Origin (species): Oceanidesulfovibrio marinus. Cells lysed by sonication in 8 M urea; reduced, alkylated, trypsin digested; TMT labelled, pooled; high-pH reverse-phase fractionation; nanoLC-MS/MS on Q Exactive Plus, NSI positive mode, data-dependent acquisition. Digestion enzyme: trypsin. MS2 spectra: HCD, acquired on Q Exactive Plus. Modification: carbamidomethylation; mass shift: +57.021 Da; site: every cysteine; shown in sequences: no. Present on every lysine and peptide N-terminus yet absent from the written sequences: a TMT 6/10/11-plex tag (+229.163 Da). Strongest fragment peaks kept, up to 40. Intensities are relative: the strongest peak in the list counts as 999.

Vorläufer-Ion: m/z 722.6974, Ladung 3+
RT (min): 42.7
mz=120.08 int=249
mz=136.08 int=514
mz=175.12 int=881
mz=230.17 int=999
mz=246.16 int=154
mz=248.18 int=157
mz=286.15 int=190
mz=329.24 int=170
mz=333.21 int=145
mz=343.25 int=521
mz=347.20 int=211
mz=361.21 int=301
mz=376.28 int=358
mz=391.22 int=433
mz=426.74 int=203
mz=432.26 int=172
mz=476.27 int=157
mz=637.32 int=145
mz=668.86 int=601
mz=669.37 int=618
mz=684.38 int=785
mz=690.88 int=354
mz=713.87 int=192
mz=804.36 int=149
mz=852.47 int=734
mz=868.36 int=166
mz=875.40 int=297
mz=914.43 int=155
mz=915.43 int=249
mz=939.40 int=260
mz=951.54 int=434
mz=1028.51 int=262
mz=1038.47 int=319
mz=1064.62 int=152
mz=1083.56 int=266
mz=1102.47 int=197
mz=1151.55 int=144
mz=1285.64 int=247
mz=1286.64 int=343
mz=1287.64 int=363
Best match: IPEDPAVIYAM[Oxidation]CESVAR
Match probability: 99%
Theoretical neutral mass: 2165.0700 Da | Precursor error: +0.2 ppm | Intensity explained: 52% | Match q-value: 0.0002
Fragment ions:
ion	m/z
immonium Y	136.08
y1	175.12
whole tag	230.17
y2	246.16
b1	343.25
y4	432.26
b4	684.38
y7-CH4SO	804.36
b6	852.47
y7	868.36
y8-CH4SO	875.40
y8	939.40
b7	951.54
y9-CH4SO	1038.47
b8	1064.62
y9	1102.47
y10-CH4SO	1151.55